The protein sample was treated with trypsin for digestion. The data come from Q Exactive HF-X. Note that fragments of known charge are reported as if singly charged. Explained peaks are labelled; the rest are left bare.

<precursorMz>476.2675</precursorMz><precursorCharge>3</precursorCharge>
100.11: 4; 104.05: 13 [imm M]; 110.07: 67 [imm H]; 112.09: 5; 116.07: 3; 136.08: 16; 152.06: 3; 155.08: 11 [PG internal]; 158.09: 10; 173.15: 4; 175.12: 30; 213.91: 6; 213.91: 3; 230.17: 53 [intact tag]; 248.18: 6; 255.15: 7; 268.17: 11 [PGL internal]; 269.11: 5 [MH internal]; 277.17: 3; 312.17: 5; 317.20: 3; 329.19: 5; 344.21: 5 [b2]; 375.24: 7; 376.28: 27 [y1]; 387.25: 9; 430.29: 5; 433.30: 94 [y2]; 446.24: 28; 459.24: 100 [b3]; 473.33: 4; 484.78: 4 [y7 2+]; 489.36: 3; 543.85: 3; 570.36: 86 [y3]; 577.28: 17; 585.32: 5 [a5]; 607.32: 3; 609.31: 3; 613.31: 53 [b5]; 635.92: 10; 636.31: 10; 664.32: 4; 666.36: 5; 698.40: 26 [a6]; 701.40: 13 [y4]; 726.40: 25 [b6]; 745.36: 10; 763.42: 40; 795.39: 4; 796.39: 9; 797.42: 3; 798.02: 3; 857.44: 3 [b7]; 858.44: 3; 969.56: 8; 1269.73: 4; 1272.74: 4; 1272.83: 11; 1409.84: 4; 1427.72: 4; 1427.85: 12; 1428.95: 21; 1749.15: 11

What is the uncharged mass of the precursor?
1425.781 Da [(m/z − 1.00728) × 3].

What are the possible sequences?
[+229.1629]-GGDPGLMHGK[+229.1629], probability 99%

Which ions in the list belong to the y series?
y1, y2, y3, y4 and y7.

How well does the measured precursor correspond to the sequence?
With a calculated m/z of 476.2674, the error comes to +0.2 ppm.

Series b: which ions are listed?
b2, b3, b5, b6 and b7.

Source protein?
Retinol dehydrogenase 14 (RDH14, Q9HBH5), residues 35 to 44.